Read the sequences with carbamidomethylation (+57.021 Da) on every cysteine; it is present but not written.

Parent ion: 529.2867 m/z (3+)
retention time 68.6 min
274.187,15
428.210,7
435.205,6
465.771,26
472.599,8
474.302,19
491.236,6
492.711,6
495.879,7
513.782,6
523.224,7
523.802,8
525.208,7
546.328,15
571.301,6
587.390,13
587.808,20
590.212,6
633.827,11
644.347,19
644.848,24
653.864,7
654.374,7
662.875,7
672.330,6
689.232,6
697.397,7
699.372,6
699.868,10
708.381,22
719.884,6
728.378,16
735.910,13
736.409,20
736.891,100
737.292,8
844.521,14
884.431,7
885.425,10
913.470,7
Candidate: LGQLEDLRDQALSK
Posterior probability: 0.90
Not ruled out: none close
Elemental formula: C67H116N20O24
Monoisotopic mass: 1584.8471 Da
Precursor error: -5.6 ppm
Intensity explained: 49%
Neutral mass: 1584.838 Da
Cleavage: one end was not made by the enzyme
Residues the ladder does not order: E5-D6, L7-D9, Q10-K14
Peak identities: 736.891 = y_13(2+) | 465.771 = y_8(2+) | 644.848 = y_11(2+) isotope | 708.381 = y_12(2+) | 587.808 = y_10(2+) | 644.347 = y_11(2+) | 728.378 = y_13-17(2+) | 546.328 = y_5 | 699.868 = y_12-17(2+) | 699.372 = y_12-18(2+)

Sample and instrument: Source organism: Adineta vaga. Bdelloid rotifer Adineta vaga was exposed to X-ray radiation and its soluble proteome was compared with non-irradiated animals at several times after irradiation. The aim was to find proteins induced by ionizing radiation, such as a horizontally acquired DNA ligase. The sample: material: whole animal soluble protein extract. Proteins were proteolysed with trypsin. Recorded on timsTOF Pro.